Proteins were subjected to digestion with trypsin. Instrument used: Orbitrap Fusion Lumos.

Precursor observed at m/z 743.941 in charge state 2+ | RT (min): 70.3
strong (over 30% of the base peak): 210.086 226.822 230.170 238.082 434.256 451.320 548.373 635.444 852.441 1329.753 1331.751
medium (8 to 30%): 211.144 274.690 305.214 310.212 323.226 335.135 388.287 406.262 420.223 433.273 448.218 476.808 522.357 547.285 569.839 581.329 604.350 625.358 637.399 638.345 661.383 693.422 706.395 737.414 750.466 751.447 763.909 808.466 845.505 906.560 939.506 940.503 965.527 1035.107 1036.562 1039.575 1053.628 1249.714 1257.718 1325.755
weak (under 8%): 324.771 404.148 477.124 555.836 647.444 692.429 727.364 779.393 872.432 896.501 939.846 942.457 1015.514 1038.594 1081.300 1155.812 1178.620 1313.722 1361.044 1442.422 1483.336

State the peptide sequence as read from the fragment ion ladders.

The precursor ion (m/z 743.941, charge 2+) has a neutral mass of 1485.867 Da.

y ladder from the C-terminus, baseline water + proton = 19.018:
y1 451.320: +432.302 = K(+304.21)
y2 522.357: +71.037 = A
y3 635.444: +113.087 = L/I
y4 750.466: +115.022 = maybe D
y 906.560: +156.094 = a gap that could be R, or G + V
y 1053.628: +147.068 = F
From the final y ion to the full peptide (MH+): 433.25 = E with the terminal +304.21

b ladder as read from the N-terminus, with a proton (1.007) as the base:
b1 434.256: +433.249 = E with the terminal +304.21
b2 581.329: +147.073 = F
b3 638.345: +57.016 = G
b4 737.414: +99.069 = V
b5 852.441: +115.027 = maybe D
b6 965.527: +113.086 = L/I
b7 1036.562: +71.035 = A
Remainder from the last b ion to MH+ minus water: 432.30 = K(+304.21)

Combined: (tmtpro)-EFGV[115.027 Da]LAK(tmtpro). These steps give only the mass of each gap. L stands for leucine or isoleucine, which have the same mass.

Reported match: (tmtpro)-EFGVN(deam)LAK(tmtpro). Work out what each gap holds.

115.027 Da is N(deam), whose residues add up to 115.027.
The peptide's calculated mass is 1485.869 Da.

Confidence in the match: confident
Peak annotations: 451.320 [y1] | 522.357 [y2] | 635.444 [y3] | 750.466 [y4] | 906.560 [y6] | 1053.628 [y7] | 434.256 [b1] | 581.329 [b2] | 638.345 [b3] | 737.414 [b4] | 852.441 [b5] | 965.527 [b6] | 1036.562 [b7] | 406.262 [a1] | 305.214 [cleaved tag]